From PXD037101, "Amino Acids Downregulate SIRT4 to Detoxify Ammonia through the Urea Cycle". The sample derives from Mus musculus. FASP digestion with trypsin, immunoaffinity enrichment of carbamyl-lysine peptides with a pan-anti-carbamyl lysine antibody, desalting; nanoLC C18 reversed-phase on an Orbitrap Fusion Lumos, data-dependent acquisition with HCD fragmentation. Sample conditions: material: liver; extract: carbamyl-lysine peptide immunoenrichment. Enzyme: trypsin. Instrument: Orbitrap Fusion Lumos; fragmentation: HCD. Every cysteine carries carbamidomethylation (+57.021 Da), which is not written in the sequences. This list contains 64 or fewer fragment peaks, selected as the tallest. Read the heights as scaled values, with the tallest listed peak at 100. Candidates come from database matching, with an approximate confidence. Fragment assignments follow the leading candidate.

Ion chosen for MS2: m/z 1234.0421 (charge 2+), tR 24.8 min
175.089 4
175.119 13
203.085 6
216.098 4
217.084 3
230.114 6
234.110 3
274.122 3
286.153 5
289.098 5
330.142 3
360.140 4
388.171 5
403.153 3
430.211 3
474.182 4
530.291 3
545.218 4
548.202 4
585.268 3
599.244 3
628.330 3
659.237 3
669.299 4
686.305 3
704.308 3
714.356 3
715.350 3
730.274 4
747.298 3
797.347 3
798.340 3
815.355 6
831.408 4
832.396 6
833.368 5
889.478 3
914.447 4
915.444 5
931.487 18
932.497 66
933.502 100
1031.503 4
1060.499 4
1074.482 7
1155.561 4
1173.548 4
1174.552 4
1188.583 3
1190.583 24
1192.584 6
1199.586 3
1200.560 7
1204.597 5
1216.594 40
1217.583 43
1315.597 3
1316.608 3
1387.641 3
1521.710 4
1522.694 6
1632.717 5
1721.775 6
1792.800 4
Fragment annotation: [(234.110, "y2"), (1074.482, "y12"), (1173.548, "y13"), (1521.710, "y16"), (203.085, "b2"), (274.122, "b3"), (388.171, "b4"), (548.202, "b5"), (747.298, "b7"), (216.098, "y2-H2O"), (217.084, "y2-NH3"), (1155.561, "y13-H2O"), (1632.717, "y17-NH3"), (659.237, "b6-NH3"), (730.274, "b7-NH3"), (175.089, "a2"), (1174.552, "y13+i")]
Assignment: AMANCQAAQGQYVHTGSSGAAATQS
Confidence in the match: good, 90%
Chemical formula: C98H155N33O38S2
Protein match: Fructose-bisphosphate aldolase B (Aldob, Q91Y97)
Location: 332-356
Organism: Mus musculus
Observed mass: 2466.070 Da
Termini: one end was not made by the enzyme
Order taken from the database: A1-M2, Q6-A7, A8-Q9, G10-Y12, H14-T23, Q24-S25